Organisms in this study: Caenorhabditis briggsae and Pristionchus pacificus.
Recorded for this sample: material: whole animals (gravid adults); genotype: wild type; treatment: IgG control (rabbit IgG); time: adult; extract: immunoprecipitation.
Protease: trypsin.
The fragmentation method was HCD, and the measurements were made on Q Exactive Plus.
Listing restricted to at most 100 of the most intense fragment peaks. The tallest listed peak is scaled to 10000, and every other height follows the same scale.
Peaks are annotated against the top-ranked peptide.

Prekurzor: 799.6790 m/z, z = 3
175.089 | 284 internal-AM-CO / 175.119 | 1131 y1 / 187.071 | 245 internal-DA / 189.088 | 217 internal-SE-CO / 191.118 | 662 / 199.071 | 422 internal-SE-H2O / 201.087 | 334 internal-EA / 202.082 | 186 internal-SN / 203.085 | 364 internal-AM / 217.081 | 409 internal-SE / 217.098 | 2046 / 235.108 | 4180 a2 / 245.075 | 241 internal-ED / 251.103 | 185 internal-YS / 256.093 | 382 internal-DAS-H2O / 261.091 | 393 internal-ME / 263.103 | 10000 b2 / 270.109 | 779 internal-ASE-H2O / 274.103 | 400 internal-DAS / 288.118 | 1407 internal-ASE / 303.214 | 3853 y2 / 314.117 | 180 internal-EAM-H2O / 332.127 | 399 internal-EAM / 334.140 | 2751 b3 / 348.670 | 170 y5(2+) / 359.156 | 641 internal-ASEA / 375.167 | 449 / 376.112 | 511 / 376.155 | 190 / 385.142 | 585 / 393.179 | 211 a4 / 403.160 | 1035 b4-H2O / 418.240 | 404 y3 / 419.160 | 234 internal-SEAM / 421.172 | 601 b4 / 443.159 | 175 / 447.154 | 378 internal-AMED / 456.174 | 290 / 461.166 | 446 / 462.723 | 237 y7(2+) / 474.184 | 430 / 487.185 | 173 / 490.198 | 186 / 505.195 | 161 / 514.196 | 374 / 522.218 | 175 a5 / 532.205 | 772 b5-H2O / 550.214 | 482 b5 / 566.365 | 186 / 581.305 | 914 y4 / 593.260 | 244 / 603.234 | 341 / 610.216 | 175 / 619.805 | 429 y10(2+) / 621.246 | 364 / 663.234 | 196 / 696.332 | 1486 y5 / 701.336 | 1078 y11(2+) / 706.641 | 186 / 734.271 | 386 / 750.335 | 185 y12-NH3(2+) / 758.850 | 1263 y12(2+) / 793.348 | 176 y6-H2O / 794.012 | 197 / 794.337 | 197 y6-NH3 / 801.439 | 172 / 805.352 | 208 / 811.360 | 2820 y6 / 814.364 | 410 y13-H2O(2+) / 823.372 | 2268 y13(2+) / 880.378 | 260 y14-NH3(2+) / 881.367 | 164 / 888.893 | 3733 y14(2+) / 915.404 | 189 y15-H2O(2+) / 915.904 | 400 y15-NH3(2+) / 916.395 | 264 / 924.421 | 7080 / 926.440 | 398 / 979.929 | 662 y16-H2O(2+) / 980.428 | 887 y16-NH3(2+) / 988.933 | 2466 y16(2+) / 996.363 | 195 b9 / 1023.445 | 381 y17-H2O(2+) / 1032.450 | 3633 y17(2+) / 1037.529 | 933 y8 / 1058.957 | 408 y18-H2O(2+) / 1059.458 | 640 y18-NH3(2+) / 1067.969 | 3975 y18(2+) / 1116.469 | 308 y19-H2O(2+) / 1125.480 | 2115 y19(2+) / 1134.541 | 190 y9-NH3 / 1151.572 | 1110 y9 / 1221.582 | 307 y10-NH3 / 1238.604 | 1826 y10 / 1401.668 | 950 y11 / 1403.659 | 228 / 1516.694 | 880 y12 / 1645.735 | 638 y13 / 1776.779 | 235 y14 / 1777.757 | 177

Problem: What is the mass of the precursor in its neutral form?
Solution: A neutral mass of 2396.015 Da follows from (m/z − 1.00728) × 3.

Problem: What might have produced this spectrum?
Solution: FDASEAMEDYSNLLDDYDKR - near certain, 99%

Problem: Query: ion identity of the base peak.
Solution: Ion: b2. m/z: 263.103. Corresponds to the first 2 residues (FD), charge 1+.

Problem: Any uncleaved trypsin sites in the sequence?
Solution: Missed sites: 1, after K19.

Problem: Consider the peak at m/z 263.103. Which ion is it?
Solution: That peak, m/z 263.103, is b2: the first 2 residues (FD), charge 1+.